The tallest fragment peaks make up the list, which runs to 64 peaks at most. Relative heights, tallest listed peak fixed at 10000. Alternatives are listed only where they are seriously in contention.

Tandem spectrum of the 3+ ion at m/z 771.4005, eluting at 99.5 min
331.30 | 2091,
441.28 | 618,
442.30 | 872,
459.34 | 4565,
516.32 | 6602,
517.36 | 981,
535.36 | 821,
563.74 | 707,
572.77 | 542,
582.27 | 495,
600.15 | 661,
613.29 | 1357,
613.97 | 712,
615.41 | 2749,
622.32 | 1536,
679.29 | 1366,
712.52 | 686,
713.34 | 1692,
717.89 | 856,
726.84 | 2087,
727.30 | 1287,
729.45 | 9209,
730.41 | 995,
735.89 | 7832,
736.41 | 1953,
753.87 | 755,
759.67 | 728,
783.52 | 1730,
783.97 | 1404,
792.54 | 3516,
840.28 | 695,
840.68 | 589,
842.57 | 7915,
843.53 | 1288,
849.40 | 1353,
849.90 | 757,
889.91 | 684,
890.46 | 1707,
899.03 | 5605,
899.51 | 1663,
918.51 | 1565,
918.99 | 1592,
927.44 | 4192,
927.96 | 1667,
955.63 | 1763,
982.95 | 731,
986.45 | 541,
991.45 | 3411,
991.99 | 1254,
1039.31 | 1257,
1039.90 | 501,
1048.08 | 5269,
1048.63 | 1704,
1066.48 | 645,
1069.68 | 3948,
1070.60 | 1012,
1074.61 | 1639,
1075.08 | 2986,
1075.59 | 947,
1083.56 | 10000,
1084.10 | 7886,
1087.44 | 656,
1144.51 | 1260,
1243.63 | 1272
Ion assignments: 1083.56 = b(21)++ | 729.45 = y(7) | 842.57 = y(8) | 735.89 = b(14)++ | 516.32 = y(5) | 899.03 = b(17)++ | 1048.08 = b(20)++ | 459.34 = y(4) | 927.44 = b(18)++ | 1069.68 = y(10) | 792.54 = b(15)++ | 991.45 = b(19)++ | 615.41 = y(6) | 331.30 = y(3) | 726.84 = b(14)-H2O++ | 955.63 = y(9) | 783.52 = b(15)-H2O++ | 713.34 = b(6) | 1074.61 = b(21)-H2O++ | 918.51 = b(18)-H2O++ | 622.32 = b(12)++ | 679.29 = b(13)++ | 613.29 = b(12)-H2O++ or y(12)++ | 849.40 = b(16)++ | 843.53 = y(8) iso1 | 1243.63 = b(12) | 1144.51 = b(11) | 1070.60 = y(10) iso1 | 730.41 = y(7) iso1 | 517.36 = y(5) iso1 | 442.30 = y(4)-NH3 | 535.36 = y(10)++ or b(10)-H2O++ | 563.74 = b(11)-H2O++ | 889.91 = b(17)-H2O++ | 600.15 = b(5) | 1087.44 = b(10) | 441.28 = y(4)-H2O | 572.77 = b(11)++ | 986.45 = b(9) | 582.27 = b(5)-H2O
Assignment: HNNFSLGTDTGVNLLNVGQIAK
Estimated confidence: 99%
Mods: none; Formula: C100H162N30O33; Calculated mass: 2311.1921 Da; Error: -5.4 ppm; Explained intensity: 75%; Backbone bonds with an ion: 15 of 21; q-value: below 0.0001; Protein: GS catalytic domain-containing protein (AB1Y20_014018, A0AB34II45); Location: 350-371

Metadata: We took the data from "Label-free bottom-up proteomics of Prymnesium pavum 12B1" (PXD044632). Sample from Prymnesium parvum. Proteins were subjected to digestion with trypsin. Note that the data were acquired on Orbitrap Fusion with CID fragmentation. MS2 resolution: low (0.5 m/z tolerance).